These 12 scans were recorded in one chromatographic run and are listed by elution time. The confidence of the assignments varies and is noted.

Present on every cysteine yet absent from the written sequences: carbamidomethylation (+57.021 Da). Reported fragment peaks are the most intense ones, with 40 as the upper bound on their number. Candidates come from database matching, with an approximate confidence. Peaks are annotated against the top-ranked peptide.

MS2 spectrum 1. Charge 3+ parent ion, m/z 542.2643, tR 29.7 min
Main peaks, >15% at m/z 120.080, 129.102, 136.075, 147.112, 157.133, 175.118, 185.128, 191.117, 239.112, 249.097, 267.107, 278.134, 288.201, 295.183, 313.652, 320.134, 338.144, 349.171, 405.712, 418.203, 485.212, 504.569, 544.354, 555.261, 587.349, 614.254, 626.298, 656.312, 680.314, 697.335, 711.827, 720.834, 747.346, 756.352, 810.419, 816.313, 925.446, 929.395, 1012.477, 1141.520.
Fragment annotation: 175.118 y1 +R, 544.354 y4 +QLK, 697.335 y5 +D[Cation:Ca], 349.171 y5++, 810.419 y6 +I, 405.712 y6++, 656.312 y10++, 720.834 y11++ +E, 756.352 y12++ +A, 504.569 y12+++, 185.128 b2 +IA, 711.827 y11-H2O++, 747.346 y12-H2O++, 157.133 a2
Possible identities:
1) IAEKDEEIDQLKR, carrying a calcium ion in place of two protons (+37.947 Da) at an undetermined site (prob. 90%)

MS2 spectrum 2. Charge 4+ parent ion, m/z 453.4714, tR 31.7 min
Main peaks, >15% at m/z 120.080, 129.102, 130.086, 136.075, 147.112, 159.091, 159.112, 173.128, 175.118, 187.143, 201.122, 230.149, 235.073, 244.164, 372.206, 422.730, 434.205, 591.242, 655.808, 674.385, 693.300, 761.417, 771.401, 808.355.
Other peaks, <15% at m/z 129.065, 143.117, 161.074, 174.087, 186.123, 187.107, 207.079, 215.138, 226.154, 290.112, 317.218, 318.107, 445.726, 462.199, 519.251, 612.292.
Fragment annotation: 147.112 y1 +K, 808.355 y8, 519.251 y10++ +TK, 612.292 y11++ +W, 655.808 y12++ +S, 129.102 y1-H2O, 130.086 y1-NH3, 693.300 y7-H2O, 174.087 a2, 159.091 immonium W
Possible identities:
1) NSVSLSWTKPEHD[Dehydrated]GGSK (prob. 20%)
2) NSVSLSWTKPEHDGGS[Dehydrated]K (prob. 10%)
3) NSVSLSWTKPE[Dehydrated]HDGGSK (prob. 5%)
Positional isomers that this scan does not fully resolve.

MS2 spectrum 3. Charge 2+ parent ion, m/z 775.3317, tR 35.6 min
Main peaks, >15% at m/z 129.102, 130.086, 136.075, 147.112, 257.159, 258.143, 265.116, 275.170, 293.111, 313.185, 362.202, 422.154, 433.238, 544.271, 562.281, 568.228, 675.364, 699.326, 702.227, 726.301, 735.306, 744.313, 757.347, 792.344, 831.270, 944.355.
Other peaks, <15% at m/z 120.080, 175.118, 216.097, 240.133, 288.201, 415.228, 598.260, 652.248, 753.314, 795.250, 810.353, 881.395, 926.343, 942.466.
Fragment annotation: 147.112 y1 +K, 275.170 y2 +Q, 362.202 y3 +S, 433.238 y4 +A, 562.281 y5 +E, 675.364 y6 +L, 293.111 b2 +YE, 422.154 b3 +E, 129.102 y1-H2O, 130.086 y1-NH3, 257.159 y2-H2O, 258.143 y2-NH3, 415.228 y4-H2O, 544.271 y5-H2O, 810.353 y7-H2O, 881.395 y8-H2O, 265.116 a2, 216.097 int SQ, 136.075 immonium Y
Possible identities:
1) YEETQAELEASQK with an aluminium ion in place of three protons (+23.958 Da) (unlocalised) (prob. 90%)
Protein match: Myosin-4 (Myh4, Q5SX39) | Protein positions: 1464-1476

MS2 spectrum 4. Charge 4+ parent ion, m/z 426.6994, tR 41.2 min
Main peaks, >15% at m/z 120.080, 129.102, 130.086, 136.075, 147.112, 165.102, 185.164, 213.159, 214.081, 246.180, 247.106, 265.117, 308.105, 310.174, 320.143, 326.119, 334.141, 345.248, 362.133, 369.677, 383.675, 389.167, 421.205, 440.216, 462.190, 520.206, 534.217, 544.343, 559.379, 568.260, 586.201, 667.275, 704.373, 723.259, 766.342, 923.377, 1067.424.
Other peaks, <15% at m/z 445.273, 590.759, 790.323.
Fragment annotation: 147.112 y1 +K, 310.174 y2 +Y, 568.260 y4 +EE, 389.167 b3 +NHH, 520.206 b4 +M, 667.275 b5 +F, 334.141 b5++, 766.342 b6 +V, 383.675 b6++, 440.216 b7++ +L, 129.102 y1-H2O, 130.086 y1-NH3, 421.205 y3-H2O, 185.164 int VL-CO, 213.159 int VL, 120.080 immonium F, 136.075 immonium Y
Possible identities:
1) NHHMFVLEQEEYK (prob. 99%)
Modifications: none | Calculated mass: 1702.7773 Da

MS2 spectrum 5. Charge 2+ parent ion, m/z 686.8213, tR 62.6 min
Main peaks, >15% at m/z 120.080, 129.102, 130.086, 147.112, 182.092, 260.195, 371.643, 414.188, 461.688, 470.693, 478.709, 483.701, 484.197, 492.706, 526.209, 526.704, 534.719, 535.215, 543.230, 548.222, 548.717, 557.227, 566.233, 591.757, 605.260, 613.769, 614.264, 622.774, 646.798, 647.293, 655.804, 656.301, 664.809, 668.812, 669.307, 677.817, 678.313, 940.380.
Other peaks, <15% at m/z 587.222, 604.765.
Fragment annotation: 147.112 y1 +K, 260.195 y2 +L, 669.307 y5 +IE[Cation:Ca]E, 129.102 y1-H2O, 130.086 y1-NH3, 182.092 b2-H2O, 677.817 prec-H2O++, 678.313 prec-NH3++, 120.080 immonium F
Possible identities:
1) QAFTQQIEELK with a calcium ion in place of two protons (+37.947 Da); the site is not settled (prob. 40%)

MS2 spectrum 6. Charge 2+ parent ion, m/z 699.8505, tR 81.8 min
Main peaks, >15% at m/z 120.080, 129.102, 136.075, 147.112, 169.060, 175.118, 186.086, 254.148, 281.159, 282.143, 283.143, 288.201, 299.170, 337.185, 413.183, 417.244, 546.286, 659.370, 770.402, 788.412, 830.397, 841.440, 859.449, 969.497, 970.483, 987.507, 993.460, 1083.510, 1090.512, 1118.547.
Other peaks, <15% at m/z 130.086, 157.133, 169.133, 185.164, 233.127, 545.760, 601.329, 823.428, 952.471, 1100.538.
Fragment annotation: nothing assigned
Possible identities: no reliable match

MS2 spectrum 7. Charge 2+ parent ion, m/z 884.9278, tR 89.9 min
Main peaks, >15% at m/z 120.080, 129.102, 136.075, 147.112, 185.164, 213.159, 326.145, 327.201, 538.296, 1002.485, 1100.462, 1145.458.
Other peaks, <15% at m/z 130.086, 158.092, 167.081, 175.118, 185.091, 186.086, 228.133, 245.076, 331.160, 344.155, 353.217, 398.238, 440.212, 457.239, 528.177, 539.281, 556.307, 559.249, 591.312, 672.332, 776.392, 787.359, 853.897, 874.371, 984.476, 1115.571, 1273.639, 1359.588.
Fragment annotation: 147.112 y1 +K, 874.371 y7, 1100.462 y9 +PE, 213.159 b2 +VL, 327.201 b3 +N, 398.238 b4 +A, 556.307 b6 +SA, 129.102 y1-H2O, 130.086 y1-NH3, 331.160 y3-H3PO4, 591.312 y5-H3PO4, 776.392 y7-H3PO4, 1002.485 y9-H3PO4, 1115.571 y10-H3PO4, 1273.639 y12-H3PO4, 538.296 b6-H2O, 539.281 b6-NH3, 185.164 a2, 158.092 int NA-CO, 186.086 int NA, 228.133 int LN, 344.155 int NASA, 559.249 int PEGQF, 672.332 int PEGQFI, 120.080 immonium F
Possible identities:
1) VLNASAIPEGQFIDS[Phospho]K (prob. 85%)
Modifications: phosphorylation on S15 | Calculated mass: 1767.8444 Da

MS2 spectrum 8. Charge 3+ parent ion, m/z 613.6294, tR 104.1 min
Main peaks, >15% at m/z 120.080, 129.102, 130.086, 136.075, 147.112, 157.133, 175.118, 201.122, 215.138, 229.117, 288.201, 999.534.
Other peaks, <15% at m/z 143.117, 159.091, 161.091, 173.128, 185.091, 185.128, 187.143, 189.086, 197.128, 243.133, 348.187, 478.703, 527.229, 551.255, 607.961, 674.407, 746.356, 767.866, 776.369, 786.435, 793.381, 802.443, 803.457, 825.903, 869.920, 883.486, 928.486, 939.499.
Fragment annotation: 147.112 y1 +K, 348.187 y4 +GGS, 786.435 y8, 883.486 y9 +P, 776.369 y14++, 825.903 y15++ +V, 189.086 b2 +TS, 129.102 y1-H2O, 130.086 y1-NH3, 161.091 a2, 607.961 prec-NH3+++, 159.091 immonium W
Possible identities:
1) TSVTLTWEPPLLDGGSK with a calcium ion in place of two protons (+37.947 Da); the site is not settled (prob. 40%)

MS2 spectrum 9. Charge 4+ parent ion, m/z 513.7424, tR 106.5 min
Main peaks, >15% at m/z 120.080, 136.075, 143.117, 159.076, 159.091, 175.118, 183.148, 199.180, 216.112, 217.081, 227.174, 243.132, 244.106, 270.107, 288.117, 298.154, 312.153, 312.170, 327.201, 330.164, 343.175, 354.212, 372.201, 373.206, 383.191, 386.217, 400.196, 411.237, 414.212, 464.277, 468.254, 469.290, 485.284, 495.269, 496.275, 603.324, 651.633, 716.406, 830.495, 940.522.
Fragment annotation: nothing assigned
Possible identities: not identified

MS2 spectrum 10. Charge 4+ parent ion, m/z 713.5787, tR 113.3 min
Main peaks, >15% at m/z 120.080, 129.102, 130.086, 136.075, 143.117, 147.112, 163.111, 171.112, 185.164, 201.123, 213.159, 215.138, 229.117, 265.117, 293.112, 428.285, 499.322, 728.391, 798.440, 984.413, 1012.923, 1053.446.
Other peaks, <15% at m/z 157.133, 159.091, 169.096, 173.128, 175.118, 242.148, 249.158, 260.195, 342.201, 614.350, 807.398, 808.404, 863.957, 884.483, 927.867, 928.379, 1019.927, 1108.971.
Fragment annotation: 147.112 y1 +K, 260.195 y2 +L, 428.285 y4 +PA, 499.322 y5 +A, 614.350 y6 +D, 728.391 y7 +N, 884.483 y9 +GV, 1053.446 y20++, 213.159 b2 +IV, 342.201 b3 +E, 129.102 y1-H2O, 130.086 y1-NH3, 1108.971 y21-NH3++, 185.164 a2, 169.096 int AP, 201.123 int VE-CO, 215.138 int IT, 229.117 int VE, 242.148 int LQ, 265.117 int EY-CO, 293.112 int EY, 136.075 immonium Y
Possible identities:
1) IVEYLQSYDEITAMTGDGVNDAPALK + a calcium ion in place of two protons (+37.947 Da) (site open) (prob. 40%)

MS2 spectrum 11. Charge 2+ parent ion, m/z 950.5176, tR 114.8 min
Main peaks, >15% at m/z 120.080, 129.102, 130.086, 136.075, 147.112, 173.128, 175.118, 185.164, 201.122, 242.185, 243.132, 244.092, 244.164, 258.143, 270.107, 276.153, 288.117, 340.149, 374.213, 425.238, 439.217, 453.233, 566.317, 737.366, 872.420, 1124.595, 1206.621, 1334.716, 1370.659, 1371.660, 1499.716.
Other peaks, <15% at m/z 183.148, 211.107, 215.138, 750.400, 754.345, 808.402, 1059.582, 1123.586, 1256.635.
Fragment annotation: 147.112 y1 +K, 276.153 y2 +E, 439.217 y3 +Y, 1206.621 y10, 1334.716 y11 +K, 211.107 b2 +E[Dehydrated]V, 340.149 b3 +E, 453.233 b4 +L, 566.317 b5 +L, 129.102 y1-H2O, 130.086 y1-NH3, 258.143 y2-H2O, 425.238 a4, 173.128 int VT-CO, 201.122 int VT, 215.138 int TI, 242.185 int LK, 243.132 int EL, 136.075 immonium Y
Possible identities:
1) E[Dehydrated]VELLKPIEDVTIYEK (prob. 25%)
2) EVE[Dehydrated]LLKPIEDVTIYEK (prob. 15%)
Positional isomers that this scan does not fully resolve.

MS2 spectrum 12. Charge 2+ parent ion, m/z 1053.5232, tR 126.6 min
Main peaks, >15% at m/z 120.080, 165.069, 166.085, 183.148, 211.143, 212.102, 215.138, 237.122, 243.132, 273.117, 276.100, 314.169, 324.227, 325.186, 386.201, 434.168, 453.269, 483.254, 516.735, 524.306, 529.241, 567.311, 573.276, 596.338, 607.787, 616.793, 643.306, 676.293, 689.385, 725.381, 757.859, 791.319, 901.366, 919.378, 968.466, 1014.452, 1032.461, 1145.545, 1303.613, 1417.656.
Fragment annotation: 166.085 y1 +F, 237.122 y2 +A, 689.385 y6, 276.100 b2 +M[Oxidation]Q, 434.168 b4 +GT, 676.293 b6 +LE, 791.319 b7 +D, 919.378 b8 +Q, 1032.461 b9 +I, 1145.545 b10 +I, 1303.613 b12 +SA, 1417.656 b13 +N, 212.102 b2-CH4SO, 483.254 b5-CH4SO, 529.241 b5-H2O, 901.366 b8-H2O, 968.466 b9-CH4SO, 1014.452 b9-H2O, 183.148 int PL-CO, 211.143 int PL, 215.138 int TL, 243.132 int LE, 273.117 int SAN, 314.169 int LEA, 324.227 int PLL, 325.186 int NPL, 386.201 int ISAN, 453.269 int PLLE, 524.306 int PLLEA, 120.080 immonium F
Possible identities:
1) M[Oxidation]QGTLEDQIISANPLLEAF (prob. 99%)
Modifications: oxidation on M1 | Calculated mass: 2105.0351 Da

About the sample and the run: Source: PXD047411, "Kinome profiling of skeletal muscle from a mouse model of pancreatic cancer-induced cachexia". The sample was obtained from Mus musculus. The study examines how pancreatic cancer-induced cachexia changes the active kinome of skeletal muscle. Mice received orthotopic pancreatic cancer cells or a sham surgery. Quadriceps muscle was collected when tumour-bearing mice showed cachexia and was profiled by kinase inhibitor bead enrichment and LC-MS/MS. Enzyme: trypsin. Instrument = Q Exactive HF; fragmentation = HCD.